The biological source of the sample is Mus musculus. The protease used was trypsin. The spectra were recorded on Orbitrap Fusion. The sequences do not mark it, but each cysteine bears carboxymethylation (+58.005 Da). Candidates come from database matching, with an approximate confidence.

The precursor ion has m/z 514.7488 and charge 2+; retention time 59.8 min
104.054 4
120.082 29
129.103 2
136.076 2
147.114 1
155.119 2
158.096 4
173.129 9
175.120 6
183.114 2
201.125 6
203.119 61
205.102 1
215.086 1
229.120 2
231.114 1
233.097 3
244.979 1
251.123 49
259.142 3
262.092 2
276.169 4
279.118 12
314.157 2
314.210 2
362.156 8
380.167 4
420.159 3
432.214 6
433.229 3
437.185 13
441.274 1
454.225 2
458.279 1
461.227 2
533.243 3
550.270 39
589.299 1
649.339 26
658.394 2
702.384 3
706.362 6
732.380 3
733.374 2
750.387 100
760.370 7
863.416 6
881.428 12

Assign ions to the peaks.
{"104.054": "imm. M", "120.082": "imm. F", "158.096": "y1-NH3+", "173.129": "internal TV-CO", "175.120": "y1+", "183.114": "internal TV-H2O", "201.125": "internal TV", "205.102": "internal MT-CO", "215.086": "internal MT-H2O", "233.097": "internal MT", "251.123": "a2+", "259.142": "y2-NH3+", "276.169": "y2+", "279.118": "b2+", "314.210": "internal TVL", "362.156": "b3-H2O+", "380.167": "b3+", "420.159": "y3-NH3+", "432.214": "y7-H2O++", "437.185": "y3+", "461.227": "b4-H2O+", "533.243": "y4-NH3+", "550.270": "y4+", "649.339": "y5+", "732.380": "y6-H2O+", "750.387": "y6+", "863.416": "y7-H2O+", "881.428": "y7+"}

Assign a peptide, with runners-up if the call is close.
FMTVLCTR - confident